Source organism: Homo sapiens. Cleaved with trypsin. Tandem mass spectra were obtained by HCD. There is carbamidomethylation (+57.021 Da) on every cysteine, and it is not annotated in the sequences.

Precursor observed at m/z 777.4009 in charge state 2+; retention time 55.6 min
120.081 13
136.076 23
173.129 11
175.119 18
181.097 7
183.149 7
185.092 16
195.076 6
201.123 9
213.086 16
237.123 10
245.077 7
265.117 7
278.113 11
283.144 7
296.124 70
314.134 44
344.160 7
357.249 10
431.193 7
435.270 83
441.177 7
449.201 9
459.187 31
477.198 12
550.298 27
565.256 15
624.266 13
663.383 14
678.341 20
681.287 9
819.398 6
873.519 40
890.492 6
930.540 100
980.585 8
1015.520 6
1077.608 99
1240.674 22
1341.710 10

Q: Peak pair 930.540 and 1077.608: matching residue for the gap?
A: It works out to 147.068, which fits phenylalanine (F) (residue mass 147.068).

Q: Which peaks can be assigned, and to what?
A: 120.081 imm. F, 136.076 imm. Y, 175.119 y1, 185.092 a2, 195.076 b2-H2O, 213.086 b2, 237.123 internal TY-CO, 265.117 internal TY, 296.124 b3-H2O, 314.134 b3, 435.270 y3, 449.201 a4, 459.187 b4-H2O, 477.198 b4, 550.298 y4, 624.266 b5, 663.383 y5, 681.287 b6, 873.519 y7, 930.540 y8, 1077.608 y9, 1240.674 y10, 1341.710 y11

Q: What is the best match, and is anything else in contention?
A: DPTYFGPILN[Deamidated]FLR (confidence 0.99)

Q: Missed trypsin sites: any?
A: No.

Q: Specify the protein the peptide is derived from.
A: BTB/POZ domain-containing protein KCTD17 (KCTD17, Q8N5Z5), residues 74 to 86.

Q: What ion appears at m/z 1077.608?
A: The annotation at m/z 1077.608 is y9, which stands for the last 9 residues (FGPILNFLR), charge 1+.

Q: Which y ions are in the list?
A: y1, y3, y4, y5, y7, y8, y9, y10 and y11.